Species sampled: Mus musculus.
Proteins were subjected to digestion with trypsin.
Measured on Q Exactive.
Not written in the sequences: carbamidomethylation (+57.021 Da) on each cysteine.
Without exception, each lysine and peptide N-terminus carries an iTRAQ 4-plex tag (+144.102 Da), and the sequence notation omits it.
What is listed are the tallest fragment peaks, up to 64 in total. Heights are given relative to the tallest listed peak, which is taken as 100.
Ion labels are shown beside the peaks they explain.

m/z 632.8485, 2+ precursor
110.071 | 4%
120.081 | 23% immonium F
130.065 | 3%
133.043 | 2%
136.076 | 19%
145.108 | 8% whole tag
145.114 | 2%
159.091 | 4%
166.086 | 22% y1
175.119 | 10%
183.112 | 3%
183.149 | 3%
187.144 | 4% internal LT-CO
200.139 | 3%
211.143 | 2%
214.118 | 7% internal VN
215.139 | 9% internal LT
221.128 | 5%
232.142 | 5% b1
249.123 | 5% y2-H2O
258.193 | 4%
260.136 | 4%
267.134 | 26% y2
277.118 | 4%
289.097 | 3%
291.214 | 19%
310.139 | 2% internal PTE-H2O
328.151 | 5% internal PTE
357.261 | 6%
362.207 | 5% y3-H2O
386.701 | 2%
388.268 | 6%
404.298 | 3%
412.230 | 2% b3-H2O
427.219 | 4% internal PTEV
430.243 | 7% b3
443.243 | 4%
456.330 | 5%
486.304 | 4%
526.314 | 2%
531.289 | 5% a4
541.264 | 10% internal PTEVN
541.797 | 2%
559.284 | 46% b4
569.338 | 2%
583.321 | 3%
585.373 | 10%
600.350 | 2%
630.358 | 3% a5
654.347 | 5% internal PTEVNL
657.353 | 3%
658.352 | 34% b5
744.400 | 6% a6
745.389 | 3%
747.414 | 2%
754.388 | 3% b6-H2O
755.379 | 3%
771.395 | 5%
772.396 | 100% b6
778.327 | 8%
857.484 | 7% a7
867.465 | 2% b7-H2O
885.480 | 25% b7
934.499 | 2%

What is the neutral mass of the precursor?
1263.682 Da, calculated as (m/z − 1.00728) × 2.

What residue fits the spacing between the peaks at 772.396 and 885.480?
The gap amounts to 113.084; the matching residue is leucine or isoleucine (L/I) at residue mass 113.084.

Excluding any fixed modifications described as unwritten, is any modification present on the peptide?
No modification to report.

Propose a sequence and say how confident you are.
{"SPTEVNLLTF": 0.99}

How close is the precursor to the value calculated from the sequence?
Theoretical m/z 632.8489; mass error -0.6 ppm.

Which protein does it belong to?
Prominin-1 (Prom1, O54990), residues 643 to 652.

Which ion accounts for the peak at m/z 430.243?
Assignment for m/z 430.243: b3, i.e. the first 3 residues (SPT), charge 1+.